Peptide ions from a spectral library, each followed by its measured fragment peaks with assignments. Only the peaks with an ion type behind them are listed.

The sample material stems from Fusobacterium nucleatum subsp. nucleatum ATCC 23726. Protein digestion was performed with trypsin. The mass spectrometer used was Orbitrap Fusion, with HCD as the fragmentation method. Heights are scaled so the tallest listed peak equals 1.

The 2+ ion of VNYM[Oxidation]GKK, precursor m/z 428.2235
mz=129.1017 int=0.76 = y1-H2O
mz=130.0857 int=0.21 = y1-NH3
mz=136.0751 int=0.37 = Y immonium
mz=147.1121 int=0.29 = y1
mz=186.1233 int=0.59 = a2
mz=197.0921 int=0.29 = b2-NH3
mz=214.1182 int=0.46 = b2
mz=275.2086 int=0.14 = y2
mz=321.6685 int=0.07 = y5++
mz=332.2302 int=0.41 = y3
mz=333.1587 int=0.20 = internal-M[Oxidation]GK
mz=346.6882 int=0.06 = y6-CH4SO++
mz=360.1593 int=0.06 = b3-NH3
mz=377.1850 int=0.07 = b3
mz=378.6895 int=0.08 = y6++
mz=396.2246 int=0.07 = precursor-CH4SO++
mz=415.2680 int=0.32 = y4-CH4SO
mz=425.1485 int=0.12 = internal-NYM[Oxidation]
mz=479.2678 int=0.31 = y4
mz=496.2252 int=0.04 = internal-YM[Oxidation]GK
mz=506.2137 int=0.05 = b4-H2O
mz=578.3314 int=0.80 = y5-CH4SO
mz=642.3308 int=0.52 = y5
mz=692.3749 int=1.00 = y6-CH4SO
mz=739.3472 int=0.18 = y6-NH3
mz=756.3746 int=0.67 = y6
Assignment confidence: high, 99%